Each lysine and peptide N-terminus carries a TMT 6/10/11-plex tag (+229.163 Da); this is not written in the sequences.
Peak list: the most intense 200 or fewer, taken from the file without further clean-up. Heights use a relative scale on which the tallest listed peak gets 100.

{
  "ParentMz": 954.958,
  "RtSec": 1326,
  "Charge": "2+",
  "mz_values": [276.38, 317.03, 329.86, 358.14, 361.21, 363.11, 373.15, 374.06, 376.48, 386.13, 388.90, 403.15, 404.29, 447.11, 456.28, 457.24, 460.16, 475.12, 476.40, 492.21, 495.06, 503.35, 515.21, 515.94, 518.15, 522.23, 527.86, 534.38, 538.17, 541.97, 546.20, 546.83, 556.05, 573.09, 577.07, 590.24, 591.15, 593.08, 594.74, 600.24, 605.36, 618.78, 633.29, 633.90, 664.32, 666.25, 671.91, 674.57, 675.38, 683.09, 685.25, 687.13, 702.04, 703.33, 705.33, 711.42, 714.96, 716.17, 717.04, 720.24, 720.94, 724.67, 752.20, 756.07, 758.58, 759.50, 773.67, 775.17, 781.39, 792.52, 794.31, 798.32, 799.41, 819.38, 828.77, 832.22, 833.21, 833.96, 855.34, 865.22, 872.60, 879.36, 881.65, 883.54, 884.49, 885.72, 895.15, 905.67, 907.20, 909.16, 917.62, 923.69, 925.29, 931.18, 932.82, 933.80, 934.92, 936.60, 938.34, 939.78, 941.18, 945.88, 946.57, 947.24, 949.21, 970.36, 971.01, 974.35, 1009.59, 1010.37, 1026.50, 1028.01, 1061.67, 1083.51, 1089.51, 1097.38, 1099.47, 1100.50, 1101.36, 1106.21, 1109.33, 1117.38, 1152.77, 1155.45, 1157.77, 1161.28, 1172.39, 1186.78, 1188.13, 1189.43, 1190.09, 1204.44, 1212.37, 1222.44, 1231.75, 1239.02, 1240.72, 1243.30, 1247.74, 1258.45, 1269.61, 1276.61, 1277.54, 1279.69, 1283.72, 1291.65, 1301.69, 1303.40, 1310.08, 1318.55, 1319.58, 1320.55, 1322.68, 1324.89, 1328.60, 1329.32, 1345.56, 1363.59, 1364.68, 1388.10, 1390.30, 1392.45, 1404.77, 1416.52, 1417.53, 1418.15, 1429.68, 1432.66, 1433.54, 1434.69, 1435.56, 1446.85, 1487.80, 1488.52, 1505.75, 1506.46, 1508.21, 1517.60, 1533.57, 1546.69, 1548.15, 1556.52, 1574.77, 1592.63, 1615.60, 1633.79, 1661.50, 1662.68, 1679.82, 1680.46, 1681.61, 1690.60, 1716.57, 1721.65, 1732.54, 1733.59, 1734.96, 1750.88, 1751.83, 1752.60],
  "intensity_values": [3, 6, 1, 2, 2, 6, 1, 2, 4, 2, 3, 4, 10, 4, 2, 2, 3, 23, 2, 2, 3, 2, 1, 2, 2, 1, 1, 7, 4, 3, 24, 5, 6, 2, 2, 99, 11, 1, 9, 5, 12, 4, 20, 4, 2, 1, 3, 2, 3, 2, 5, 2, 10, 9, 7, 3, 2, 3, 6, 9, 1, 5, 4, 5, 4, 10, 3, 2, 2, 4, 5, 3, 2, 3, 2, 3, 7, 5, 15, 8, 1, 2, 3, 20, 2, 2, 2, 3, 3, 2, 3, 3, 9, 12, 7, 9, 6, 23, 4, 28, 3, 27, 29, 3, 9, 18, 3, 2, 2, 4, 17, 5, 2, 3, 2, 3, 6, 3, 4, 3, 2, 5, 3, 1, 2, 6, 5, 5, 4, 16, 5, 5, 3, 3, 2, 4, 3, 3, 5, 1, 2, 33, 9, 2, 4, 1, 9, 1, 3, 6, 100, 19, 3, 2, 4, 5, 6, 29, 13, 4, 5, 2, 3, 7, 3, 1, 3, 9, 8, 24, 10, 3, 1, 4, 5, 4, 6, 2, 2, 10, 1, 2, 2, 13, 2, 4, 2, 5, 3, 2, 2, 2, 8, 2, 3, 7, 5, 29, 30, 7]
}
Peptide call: SSAASSYSFSDLNSTR
P(correct): 0.99
Source protein: Emerin (EMD, P50402) | Protein positions: 53-68 | Measured neutral mass: 1907.901 Da | Peptide ends: one end was not made by the enzyme | Residues the ladder does not order: T15-R16
Fragment matches:
mz,ion
317.03,b1
363.11,y3
404.29,b2
457.24,b3-H2O
460.16,y4-NH3
475.12,b3
546.20,b4
590.24,y5
591.15,y5 13C
605.36,a5
633.29,b5
705.33,y6
720.24,b6
855.34,a7
883.54,b7
884.49,b7 13C
945.88,precursor-H2O++
970.36,b8
1026.50,y9
1099.47,b9-H2O
1100.50,b9-H2O 13C
1117.38,b9
1189.43,y10
1204.44,b10
1276.61,y11
1277.54,y11 13C
1301.69,b11-H2O
1319.58,b11
1320.55,b11 13C
1345.56,y12-H2O
1363.59,y12
1364.68,y12 13C
1432.66,b12
1433.54,b12 13C
1434.69,y13
1435.56,y13 13C
1505.75,y14
1546.69,b13
1592.63,y15
1633.79,b14

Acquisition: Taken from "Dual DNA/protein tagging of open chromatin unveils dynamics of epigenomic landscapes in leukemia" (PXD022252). The sample under study is from Homo sapiens. Experimental condition: material: nuclear lysate; extract: streptavidin enrichment of biotin-tagged chromatin proteins. enzyme=trypsin. The measurements used LTQ Orbitrap as the mass spectrometer and CID for fragmentation. Expect fragment mass errors of up to 0.5 m/z.